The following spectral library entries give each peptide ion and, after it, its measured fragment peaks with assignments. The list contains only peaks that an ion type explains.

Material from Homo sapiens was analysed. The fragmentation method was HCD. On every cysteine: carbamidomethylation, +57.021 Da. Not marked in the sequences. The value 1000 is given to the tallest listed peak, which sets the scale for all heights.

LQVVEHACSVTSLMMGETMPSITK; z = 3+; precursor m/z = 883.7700
185.093 98 int. PS
201.123 94 int. VT
248.161 232 y2
399.223 77 int. PSIT
545.330 1000 y5
612.808 88 b11²⁺
647.314 81 b12-H2O²⁺
676.374 96 y6
906.471 165 y8
909.465 66 a8
937.460 207 b8
963.488 708 y9
1006.482 242 b9-H2O
1024.497 89 b9
1076.526 66 y10-H2O
1094.524 427 y10
1105.541 177 b10-H2O
1123.564 226 b10
1225.562 281 y11
1268.619 73 y23²⁺
1293.623 206 b12-H2O
1294.632 217 b12-NH3
1406.737 74 b13-H2O
Reliability: very strong, 99%

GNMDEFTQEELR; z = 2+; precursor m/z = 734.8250
120.081 148 imm. F
155.046 338 b2-NH3
158.093 88 y1-NH3
172.072 739 b2
175.119 562 y1
219.081 41 int. MD-CO
245.078 193 int. DE
246.091 39 int. NM
247.076 163 int. MD
271.177 82 y2-NH3
286.087 409 b3-NH3
288.204 667 y2
303.111 69 b3
376.118 98 int. MDE
399.236 41 y3-H2O
401.111 130 b4-NH3
417.248 338 y3
418.139 38 b4
528.281 83 y4-H2O
546.291 324 y4
547.180 35 b5
656.340 123 y5-H2O
657.324 155 y5-NH3
674.349 403 y5
775.396 1000 y6
904.462 87 y7-H2O
922.467 711 y7
1033.499 114 y8-H2O
1051.511 337 y8
1166.536 357 y9
1297.573 68 y10
Reliability: very strong, 99%

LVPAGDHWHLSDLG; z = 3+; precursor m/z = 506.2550
141.102 12 int. PA-CO
169.097 15 int. PA
185.165 596 a2
189.123 44 y2
201.123 12 int. LS
213.159 248 b2
316.150 14 int. LSD
341.144 41 int. PAGD
435.539 106 y12³⁺
478.203 10 int. PAGDH
504.264 13 y5
568.757 27 y10²⁺
604.272 12 y11²⁺
641.326 32 y6
643.797 94 y12-H2O²⁺
652.803 1000 y12²⁺
664.284 36 int. PAGDHW
702.341 12 y13²⁺
827.397 24 y7
964.468 14 y8
1136.502 22 y10
Reliability: very strong, 99%

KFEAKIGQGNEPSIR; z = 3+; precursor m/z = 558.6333
120.081 356 imm. F
175.119 144 y1
236.648 54 y4²⁺
301.117 25 int. GNE
375.235 77 y3
455.265 37 y4-NH3
472.289 1000 y4
583.321 55 y5-H2O
601.332 141 y5
715.378 82 y6
772.395 142 y7
902.500 34 b8
957.486 42 y9
1070.564 24 y10
1269.698 24 y12
Reliability: strong, 90%

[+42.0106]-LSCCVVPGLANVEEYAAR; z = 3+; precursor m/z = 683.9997
136.076 21 imm. Y
155.082 131 int. PG
175.120 77 y1
186.088 81 int. AN
186.125 82 int. NV-CO
214.120 20 int. NV
246.158 55 y2
268.167 147 int. PGL
317.195 106 y3
339.204 96 int. PGLA
453.248 215 int. PGLAN
480.260 275 y4
552.316 94 int. PGLANV
609.302 414 y5
634.271 21 a5
636.820 133 y12-NH3²⁺
644.255 45 b5-H2O
645.333 408 y12²⁺
662.266 22 b5
720.330 91 y6-H2O
733.340 46 a6
738.347 1000 y6
743.329 89 b6-H2O
761.338 168 b6
837.416 250 y7
897.403 21 b8-H2O
915.414 185 b8
934.434 71 y8-NH3
951.460 348 y8
1005.471 60 y9-NH3
1006.474 67 y9-NH3 iso1
1022.495 215 y9
1028.493 104 b9
1099.532 45 b10
1175.585 39 y11-NH3
1192.606 58 y11
1213.570 22 b11
1272.630 46 y12-NH3
1273.631 51 y12-NH3 iso1
1289.655 195 y12
Reliability: very strong, 99%